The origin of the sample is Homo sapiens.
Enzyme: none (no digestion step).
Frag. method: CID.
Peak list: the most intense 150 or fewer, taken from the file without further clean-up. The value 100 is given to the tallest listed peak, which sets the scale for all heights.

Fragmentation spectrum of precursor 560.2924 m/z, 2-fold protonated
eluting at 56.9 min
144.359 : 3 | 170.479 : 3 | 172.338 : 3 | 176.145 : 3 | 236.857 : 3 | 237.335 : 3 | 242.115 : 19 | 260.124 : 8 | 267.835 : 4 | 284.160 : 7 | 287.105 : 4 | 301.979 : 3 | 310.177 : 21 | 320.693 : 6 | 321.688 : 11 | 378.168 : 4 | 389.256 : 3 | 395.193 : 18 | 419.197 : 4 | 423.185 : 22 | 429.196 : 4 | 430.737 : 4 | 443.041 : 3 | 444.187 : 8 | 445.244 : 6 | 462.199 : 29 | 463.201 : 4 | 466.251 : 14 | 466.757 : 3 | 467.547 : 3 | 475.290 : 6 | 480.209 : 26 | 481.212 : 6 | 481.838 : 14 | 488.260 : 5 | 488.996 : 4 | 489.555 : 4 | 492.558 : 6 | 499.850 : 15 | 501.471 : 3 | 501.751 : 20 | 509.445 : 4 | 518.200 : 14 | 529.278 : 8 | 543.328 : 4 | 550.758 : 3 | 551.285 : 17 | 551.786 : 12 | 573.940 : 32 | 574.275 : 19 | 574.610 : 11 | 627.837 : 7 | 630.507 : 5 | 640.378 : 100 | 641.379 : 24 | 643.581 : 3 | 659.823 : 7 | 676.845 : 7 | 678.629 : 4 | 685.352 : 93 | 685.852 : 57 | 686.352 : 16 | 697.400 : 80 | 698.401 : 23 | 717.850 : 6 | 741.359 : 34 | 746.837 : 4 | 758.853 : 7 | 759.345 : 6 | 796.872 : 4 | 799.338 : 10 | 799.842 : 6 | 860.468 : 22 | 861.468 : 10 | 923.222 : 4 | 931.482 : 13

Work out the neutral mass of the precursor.
That works out to 1118.570 Da: (m/z − 1.00728) × 2.

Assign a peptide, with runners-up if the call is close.
TSAYGPPTRAV (0.99)

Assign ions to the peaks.
543.328 y5+
640.378 y6+ +P
320.693 y6++
697.400 y7+ +G
860.468 y8+ +Y
430.737 y8++
931.482 y9+ +A
466.251 y9++
260.124 b3+ +TSA
423.185 b4+ +Y
480.209 b5+ +G
501.751 b10++
242.115 b3-H2O+
462.199 b5-H2O+
395.193 a4+
551.285 p-H2O++
463.201 b5-H2O+ M+1
466.757 y9++ M+1
481.212 b5+ M+1
551.786 p-H2O++ M+1
641.379 y6+ M+1
698.401 y7+ M+1
861.468 y8+ M+1

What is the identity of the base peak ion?
For m/z 640.378, the assignment is y6+: the last 6 residues (PPTRAV), charge 1+.

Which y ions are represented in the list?
y5, y6, y7, y8 and y9.

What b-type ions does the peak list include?
b3, b4, b5 and b10.